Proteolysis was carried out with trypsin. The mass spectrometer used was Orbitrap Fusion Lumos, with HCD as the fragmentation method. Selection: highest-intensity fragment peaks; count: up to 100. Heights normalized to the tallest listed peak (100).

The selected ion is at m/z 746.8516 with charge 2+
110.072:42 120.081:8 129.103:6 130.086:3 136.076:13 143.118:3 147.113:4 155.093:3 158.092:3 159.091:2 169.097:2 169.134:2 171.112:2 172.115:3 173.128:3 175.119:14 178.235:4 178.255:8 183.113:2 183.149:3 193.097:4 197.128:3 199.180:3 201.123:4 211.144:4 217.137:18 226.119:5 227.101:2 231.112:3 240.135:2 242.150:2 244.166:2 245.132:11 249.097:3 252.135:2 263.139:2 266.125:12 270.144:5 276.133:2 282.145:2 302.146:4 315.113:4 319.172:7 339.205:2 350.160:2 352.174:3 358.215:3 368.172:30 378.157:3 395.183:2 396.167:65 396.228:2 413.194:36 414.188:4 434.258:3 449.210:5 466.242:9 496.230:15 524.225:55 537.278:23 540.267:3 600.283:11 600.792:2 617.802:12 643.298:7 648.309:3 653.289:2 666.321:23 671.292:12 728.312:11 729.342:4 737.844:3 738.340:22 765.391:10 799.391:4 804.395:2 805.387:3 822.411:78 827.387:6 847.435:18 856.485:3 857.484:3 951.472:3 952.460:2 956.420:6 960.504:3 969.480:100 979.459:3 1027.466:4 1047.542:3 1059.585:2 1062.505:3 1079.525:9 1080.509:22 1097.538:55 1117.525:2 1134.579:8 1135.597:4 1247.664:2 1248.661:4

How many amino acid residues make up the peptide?
It has 13 residues.

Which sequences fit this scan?
(pyro)-QFHQFGVEAFGSR
Confidence: 99%

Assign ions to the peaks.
{"y1": 175.119, "y3": 319.172, "y4": 466.242, "y5": 537.278, "y6": 666.321, "y7": 765.391, "y8": 822.411, "y9": 969.480, "y10": 1097.538, "y11++": 617.802, "b3": 396.167, "b4": 524.225, "b5": 671.292, "b6": 728.312, "b7": 827.387, "b8": 956.420, "b9": 1027.466, "y1-NH3": 158.092, "y3-NH3": 302.146, "y4-NH3": 449.210, "y6-H2O": 648.309, "y8-H2O": 804.395, "y8-NH3": 805.387, "y9-H2O": 951.472, "y9-NH3": 952.460, "y10-H2O": 1079.525, "y10-NH3": 1080.509, "y10-H2O++": 540.267, "b3-H2O": 378.157, "b5-H2O": 653.289, "a2": 231.112, "a3": 368.172, "a4": 496.230, "a5": 643.298, "a7": 799.391, "p-H2O++": 737.844, "p-NH3++": 738.340, "int. HQ": 266.125, "int. QF": 276.133, "int. FHQ": 413.194, "imm(H)": 110.072, "imm(F)": 120.081}

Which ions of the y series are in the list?
y1, y3, y4, y5, y6, y7, y8, y9, y10 and y11.

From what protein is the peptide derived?
Histidine--tRNA ligase (hisS, Q2RHW0), residues 123 to 135; number of other genes with the same peptide: 1.

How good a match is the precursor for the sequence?
Calculated m/z: 746.8520; error: -0.6 ppm.